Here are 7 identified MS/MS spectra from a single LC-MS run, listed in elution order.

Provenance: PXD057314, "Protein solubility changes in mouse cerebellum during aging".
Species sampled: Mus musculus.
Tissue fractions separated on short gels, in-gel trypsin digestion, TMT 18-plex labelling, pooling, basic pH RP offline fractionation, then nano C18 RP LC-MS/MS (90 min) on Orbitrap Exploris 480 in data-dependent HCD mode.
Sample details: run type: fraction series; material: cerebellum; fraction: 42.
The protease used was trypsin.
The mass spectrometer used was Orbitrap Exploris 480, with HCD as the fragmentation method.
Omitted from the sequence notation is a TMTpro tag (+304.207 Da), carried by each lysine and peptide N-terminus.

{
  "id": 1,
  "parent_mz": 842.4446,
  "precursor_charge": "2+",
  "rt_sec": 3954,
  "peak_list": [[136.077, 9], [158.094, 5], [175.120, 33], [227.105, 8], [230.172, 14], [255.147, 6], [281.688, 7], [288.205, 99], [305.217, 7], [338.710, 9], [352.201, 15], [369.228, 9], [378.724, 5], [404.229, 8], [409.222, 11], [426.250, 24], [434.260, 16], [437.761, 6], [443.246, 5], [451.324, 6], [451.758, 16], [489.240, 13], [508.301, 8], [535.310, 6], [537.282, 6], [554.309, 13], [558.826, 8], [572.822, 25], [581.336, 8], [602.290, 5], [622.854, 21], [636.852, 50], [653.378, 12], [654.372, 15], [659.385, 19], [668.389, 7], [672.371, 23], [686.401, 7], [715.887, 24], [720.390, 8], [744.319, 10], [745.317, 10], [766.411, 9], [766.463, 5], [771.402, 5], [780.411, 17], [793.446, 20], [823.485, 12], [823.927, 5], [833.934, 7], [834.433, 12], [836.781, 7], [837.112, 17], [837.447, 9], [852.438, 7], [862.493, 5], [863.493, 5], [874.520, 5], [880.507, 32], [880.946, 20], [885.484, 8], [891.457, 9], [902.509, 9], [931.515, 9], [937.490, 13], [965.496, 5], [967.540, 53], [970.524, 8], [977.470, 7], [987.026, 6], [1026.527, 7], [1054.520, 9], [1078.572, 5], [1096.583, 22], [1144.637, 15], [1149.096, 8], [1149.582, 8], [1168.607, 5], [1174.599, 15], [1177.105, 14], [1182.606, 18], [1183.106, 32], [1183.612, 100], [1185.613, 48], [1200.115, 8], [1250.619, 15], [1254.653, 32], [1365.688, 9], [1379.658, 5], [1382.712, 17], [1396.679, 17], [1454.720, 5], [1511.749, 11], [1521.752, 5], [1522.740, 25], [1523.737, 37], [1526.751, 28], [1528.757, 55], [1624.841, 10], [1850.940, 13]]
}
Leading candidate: ETGQNGYLNDIR (99%)
Fragment matches: 136.077 Y immonium, 158.094 y1-NH3, 175.120 y1, 288.205 y2, 305.217 whole tag, 434.260 b1, 535.310 b2, 720.390 b4, 833.934 precursor-NH3²⁺, 834.433 b5, 891.457 b6, 1026.527 a7, 1054.520 b7, 1149.582 y10, 1250.619 y11, 1379.658 b10-NH3, 1396.679 b10

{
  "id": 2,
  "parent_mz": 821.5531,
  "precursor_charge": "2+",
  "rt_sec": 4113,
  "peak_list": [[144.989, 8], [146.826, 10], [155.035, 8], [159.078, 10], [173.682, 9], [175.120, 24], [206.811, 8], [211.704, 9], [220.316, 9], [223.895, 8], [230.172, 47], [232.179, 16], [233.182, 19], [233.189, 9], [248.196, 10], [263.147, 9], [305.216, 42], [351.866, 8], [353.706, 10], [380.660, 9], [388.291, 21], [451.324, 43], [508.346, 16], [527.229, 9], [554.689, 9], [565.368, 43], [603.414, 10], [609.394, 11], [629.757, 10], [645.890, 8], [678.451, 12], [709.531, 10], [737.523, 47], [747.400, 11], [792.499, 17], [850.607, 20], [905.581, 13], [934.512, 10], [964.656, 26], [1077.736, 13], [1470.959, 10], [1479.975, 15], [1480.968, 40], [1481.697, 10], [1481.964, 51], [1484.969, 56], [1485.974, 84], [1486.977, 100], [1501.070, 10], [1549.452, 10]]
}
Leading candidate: KLNIGGK (99%)
Fragment matches: 305.216 whole tag, 451.324 y1, 508.346 y2, 565.368 y3, 678.451 y4, 709.531 a1, 737.523 b1, 792.499 y5, 850.607 b2, 905.581 y6, 964.656 b3, 1077.736 b4

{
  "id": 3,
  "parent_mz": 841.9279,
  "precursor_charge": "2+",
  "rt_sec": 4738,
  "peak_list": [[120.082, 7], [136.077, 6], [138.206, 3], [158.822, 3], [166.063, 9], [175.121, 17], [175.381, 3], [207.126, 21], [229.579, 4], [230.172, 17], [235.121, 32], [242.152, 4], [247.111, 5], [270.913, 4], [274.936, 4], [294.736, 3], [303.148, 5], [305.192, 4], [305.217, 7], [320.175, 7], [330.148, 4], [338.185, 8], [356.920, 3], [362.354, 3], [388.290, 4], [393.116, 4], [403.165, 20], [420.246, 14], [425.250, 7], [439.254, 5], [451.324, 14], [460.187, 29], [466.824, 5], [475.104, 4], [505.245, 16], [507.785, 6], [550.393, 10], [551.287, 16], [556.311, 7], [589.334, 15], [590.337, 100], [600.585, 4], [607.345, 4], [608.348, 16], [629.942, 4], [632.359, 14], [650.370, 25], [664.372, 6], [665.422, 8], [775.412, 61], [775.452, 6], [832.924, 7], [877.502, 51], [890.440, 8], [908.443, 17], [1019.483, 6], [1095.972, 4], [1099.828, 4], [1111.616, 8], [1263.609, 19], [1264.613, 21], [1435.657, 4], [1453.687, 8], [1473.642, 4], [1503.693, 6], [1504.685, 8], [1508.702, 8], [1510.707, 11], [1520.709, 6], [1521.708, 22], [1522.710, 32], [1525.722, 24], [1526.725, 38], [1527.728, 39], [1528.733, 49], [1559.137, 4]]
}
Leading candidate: DMIEDIQAGSGSR (99%)
Fragment matches: 175.121 y1, 305.217 whole tag, 420.246 b1, 551.287 b2, 664.372 b3, 775.412 y8, 832.924 precursor-H2O²⁺, 890.440 y9, 908.443 b5, 1019.483 y10, 1263.609 y12, 1264.613 y12 13C

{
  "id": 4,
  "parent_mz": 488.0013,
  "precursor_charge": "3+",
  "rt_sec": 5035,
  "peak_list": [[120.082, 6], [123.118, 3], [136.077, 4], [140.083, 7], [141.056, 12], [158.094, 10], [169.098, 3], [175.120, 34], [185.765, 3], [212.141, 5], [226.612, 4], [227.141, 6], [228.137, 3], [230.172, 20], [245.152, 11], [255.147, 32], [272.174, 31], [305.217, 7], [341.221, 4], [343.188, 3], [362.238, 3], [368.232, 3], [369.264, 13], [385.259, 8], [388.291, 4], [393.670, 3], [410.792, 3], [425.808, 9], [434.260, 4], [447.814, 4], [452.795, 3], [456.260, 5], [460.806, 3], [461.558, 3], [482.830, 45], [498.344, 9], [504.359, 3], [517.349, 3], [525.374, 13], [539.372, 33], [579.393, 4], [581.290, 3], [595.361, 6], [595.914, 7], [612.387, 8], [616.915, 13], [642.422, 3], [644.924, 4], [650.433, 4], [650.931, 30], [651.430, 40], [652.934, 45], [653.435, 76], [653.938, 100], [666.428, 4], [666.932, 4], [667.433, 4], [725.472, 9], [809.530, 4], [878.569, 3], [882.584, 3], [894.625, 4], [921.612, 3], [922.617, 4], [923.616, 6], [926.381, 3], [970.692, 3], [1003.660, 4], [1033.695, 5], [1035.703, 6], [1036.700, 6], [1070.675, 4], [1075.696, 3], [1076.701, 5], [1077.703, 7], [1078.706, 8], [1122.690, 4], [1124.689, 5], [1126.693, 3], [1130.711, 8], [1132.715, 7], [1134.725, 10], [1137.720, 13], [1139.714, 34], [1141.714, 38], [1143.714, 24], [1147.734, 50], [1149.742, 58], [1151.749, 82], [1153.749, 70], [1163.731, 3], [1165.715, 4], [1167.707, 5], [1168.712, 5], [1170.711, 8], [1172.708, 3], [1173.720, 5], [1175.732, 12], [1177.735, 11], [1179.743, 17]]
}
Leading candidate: KLNLIPR (99%)
Fragment matches: 158.094 y1-NH3, 175.120 y1, 255.147 y2-NH3, 272.174 y2, 305.217 whole tag, 368.232 y3-NH3, 369.264 b1²⁺, 385.259 y3, 425.808 b2²⁺, 482.830 b3²⁺, 498.344 y4, 539.372 b4²⁺, 595.361 y5-NH3, 595.914 b5²⁺, 612.387 y5, 725.472 y6

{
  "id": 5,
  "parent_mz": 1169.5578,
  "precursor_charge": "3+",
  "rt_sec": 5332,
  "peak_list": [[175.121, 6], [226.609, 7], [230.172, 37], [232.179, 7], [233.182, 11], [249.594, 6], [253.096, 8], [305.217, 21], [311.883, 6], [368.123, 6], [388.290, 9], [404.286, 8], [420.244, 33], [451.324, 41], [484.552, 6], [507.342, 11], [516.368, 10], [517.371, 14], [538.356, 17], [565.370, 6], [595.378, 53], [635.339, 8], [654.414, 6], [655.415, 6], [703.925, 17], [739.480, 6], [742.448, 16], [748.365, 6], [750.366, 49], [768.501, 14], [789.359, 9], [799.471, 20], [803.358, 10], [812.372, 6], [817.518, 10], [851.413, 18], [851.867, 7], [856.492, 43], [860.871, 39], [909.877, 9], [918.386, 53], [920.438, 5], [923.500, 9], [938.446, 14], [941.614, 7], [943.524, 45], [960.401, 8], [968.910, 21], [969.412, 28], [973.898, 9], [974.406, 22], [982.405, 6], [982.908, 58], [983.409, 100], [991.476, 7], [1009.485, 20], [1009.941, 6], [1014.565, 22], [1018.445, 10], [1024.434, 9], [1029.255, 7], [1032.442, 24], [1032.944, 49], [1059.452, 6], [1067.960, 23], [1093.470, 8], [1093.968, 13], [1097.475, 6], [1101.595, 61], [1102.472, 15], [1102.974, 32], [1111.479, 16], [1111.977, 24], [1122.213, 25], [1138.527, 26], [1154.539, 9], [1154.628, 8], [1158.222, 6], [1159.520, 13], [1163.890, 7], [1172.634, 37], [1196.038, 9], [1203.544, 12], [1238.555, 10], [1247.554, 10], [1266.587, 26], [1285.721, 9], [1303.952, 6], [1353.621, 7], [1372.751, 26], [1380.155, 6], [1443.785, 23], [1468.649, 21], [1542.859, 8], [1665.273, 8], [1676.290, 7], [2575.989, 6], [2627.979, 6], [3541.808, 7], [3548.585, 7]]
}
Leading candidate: DSQDTSAEQSDHDDEVASLASASGGFGSK (99%)
Fragment matches: 253.096 internal DH, 305.217 whole tag, 368.123 internal DHD, 420.244 b1, 451.324 y1, 538.356 y2, 595.378 y3, 635.339 b3, 742.448 y4, 750.366 b4, 799.471 y5, 803.358 b12²⁺, 851.413 b5, 851.867 b13-H2O²⁺, 856.492 y6, 860.871 b13²⁺, 909.877 b14-NH3²⁺, 918.386 b14²⁺, 920.438 b6-H2O, 938.446 b6, 943.524 y7, 973.898 b15-H2O²⁺, 982.908 b15²⁺, 983.409 b15²⁺ 13C, 991.476 b7-H2O, 1009.485 b7, 1014.565 y8, 1032.442 b16²⁺, 1032.944 b16²⁺ 13C, 1059.452 b17-NH3²⁺, 1067.960 b17²⁺, 1101.595 y9, 1102.472 b18-H2O²⁺, 1102.974 b18-NH3²⁺, 1111.479 b18²⁺, 1111.977 b18²⁺ 13C, 1138.527 b8, 1154.628 y10-H2O, 1163.890 precursor-NH3³⁺, 1172.634 y10, 1203.544 b20²⁺, 1266.587 b9, 1285.721 y11, 1353.621 b10, 1372.751 y12, 1443.785 y13, 1468.649 b11, 1542.859 y14

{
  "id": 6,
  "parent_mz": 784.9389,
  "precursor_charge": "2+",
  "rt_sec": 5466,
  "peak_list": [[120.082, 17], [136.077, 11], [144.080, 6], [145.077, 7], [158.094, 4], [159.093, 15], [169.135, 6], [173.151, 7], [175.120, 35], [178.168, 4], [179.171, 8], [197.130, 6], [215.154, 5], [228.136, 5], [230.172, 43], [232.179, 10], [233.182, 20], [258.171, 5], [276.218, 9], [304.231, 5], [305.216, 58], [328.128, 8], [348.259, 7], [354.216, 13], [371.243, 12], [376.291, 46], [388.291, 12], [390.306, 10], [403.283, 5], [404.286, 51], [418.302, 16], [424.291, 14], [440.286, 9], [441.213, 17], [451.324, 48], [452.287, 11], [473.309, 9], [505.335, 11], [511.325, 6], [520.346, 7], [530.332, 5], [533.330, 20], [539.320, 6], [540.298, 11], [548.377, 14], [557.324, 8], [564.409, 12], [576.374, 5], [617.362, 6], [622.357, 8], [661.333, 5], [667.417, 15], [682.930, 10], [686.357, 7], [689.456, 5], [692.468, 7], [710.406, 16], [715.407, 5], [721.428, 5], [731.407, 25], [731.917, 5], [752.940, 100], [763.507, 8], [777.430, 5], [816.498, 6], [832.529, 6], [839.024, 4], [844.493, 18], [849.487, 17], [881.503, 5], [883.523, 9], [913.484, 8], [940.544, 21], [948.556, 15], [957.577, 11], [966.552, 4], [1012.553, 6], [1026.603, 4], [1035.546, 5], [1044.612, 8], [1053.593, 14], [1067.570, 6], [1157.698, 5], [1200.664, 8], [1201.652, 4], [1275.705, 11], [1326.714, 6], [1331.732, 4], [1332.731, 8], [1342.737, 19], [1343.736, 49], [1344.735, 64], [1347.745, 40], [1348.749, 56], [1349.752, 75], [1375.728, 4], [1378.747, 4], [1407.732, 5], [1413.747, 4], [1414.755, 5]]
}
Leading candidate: FSM(ox)VQVWPVR (90%)
Fragment matches: 120.082 F immonium, 158.094 y1-NH3, 159.093 W immonium, 175.120 y1, 305.216 whole tag, 354.216 y3-NH3, 371.243 y3, 424.291 a1, 452.287 b1, 511.325 a2, 539.320 b2, 540.298 y4-NH3, 557.324 y4, 622.357 b3-CH4SO, 686.357 b3, 721.428 b4-CH4SO, 752.940 precursor-CH4SO²⁺, 849.487 b5-CH4SO, 883.523 y7, 913.484 b5, 948.556 b6-CH4SO, 1012.553 b6, 1053.593 y9-CH4SO

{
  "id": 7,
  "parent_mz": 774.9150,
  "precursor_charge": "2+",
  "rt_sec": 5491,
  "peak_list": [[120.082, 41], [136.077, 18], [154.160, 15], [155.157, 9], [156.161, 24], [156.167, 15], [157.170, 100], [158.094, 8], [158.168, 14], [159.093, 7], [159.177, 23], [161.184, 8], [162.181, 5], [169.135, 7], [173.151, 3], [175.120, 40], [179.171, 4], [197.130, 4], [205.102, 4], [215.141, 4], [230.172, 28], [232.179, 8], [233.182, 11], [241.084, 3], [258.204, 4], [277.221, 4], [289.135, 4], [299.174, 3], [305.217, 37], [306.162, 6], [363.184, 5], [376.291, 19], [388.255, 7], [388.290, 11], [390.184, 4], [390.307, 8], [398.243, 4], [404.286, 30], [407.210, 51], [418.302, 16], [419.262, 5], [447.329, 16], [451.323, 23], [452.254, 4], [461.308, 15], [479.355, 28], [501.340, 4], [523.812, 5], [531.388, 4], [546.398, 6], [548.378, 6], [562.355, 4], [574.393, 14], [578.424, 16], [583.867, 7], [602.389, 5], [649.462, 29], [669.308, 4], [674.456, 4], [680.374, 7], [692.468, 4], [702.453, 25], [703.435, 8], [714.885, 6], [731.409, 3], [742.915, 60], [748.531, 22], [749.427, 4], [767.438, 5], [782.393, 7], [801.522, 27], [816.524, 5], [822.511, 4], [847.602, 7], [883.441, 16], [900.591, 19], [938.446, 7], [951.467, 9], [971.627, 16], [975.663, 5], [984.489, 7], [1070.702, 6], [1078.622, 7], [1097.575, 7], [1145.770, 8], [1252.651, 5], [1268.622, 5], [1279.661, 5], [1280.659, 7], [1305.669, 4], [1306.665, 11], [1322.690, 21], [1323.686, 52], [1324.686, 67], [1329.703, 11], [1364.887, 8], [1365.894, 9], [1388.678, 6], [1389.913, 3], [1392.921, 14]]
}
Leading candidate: M(ox)ITTLFDTMR (99%)
Fragment matches: 120.082 F immonium, 158.094 y1-NH3, 175.120 y1, 289.135 y2-NH3, 305.217 whole tag, 306.162 y2, 390.184 y3-NH3, 407.210 y3, 452.254 b1, 501.340 b2-CH4SO, 602.389 b3-CH4SO, 669.308 y5, 703.435 b4-CH4SO, 742.915 precursor-CH4SO²⁺, 749.427 b4-H2O, 767.438 b4, 782.393 y6, 816.524 b5-CH4SO, 883.441 y7, 984.489 y8, 1078.622 b7-CH4SO, 1097.575 y9